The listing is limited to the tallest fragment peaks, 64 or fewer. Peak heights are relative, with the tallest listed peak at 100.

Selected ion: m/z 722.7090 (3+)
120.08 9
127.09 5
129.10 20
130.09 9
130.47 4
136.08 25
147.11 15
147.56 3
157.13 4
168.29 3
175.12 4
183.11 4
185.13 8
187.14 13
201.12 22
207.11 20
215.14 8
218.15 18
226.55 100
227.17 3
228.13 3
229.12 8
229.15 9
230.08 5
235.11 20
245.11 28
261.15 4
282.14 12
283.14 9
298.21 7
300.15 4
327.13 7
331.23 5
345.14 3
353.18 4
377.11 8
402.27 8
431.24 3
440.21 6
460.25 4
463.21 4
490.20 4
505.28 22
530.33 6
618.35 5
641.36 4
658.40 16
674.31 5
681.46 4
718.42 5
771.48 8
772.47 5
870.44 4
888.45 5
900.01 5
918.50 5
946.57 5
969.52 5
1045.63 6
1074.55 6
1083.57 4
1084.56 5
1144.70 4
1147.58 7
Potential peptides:
1. YALDQTITINDM[+15.9949]IQQAIAK [confident]
PTMs: oxidation on M12 | Molecular formula: C94H156N24O32S | Monoisotopic mass: 2165.1038 Da | Intensity explained: 37% | Bond coverage: 9 of 18 | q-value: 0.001 | Protein: Elongation factor Ts (tsf, A0AAE5XDG2) | Protein positions: 162-180 | Residues the ladder does not order: Y1-A2, L3-D4, Q5-I9, N10-D11, M12-Q14
Assigned peaks:
m/z 147.11: y_1
m/z 218.15: y_2
m/z 331.23: y_3
m/z 402.27: y_4
m/z 530.33: y_5
m/z 918.50: y_8
m/z 1147.58: y_10
m/z 235.11: b_2
m/z 463.21: b_4
m/z 129.10: y_1-H2O
m/z 130.09: y_1-NH3
m/z 201.12: y_2-NH3
m/z 641.36: y_6-NH3
m/z 674.31: b_6-H2O
m/z 888.45: b_8-H2O
m/z 207.11: a_2
m/z 300.15: internal ALD
m/z 327.13: internal DQT-H2O
m/z 345.14: internal DQT
m/z 377.11: internal NDM[+15.9949]
m/z 490.20: internal INDM[+15.9949]
m/z 136.08: immonium Y

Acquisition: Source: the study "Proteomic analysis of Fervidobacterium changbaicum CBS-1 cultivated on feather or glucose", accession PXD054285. This one is from Fervidobacterium changbaicum. Sample conditions: strain: CBS-1; genome: CP026721. Enzyme: trypsin. Analysis was carried out on Orbitrap Exploris 480.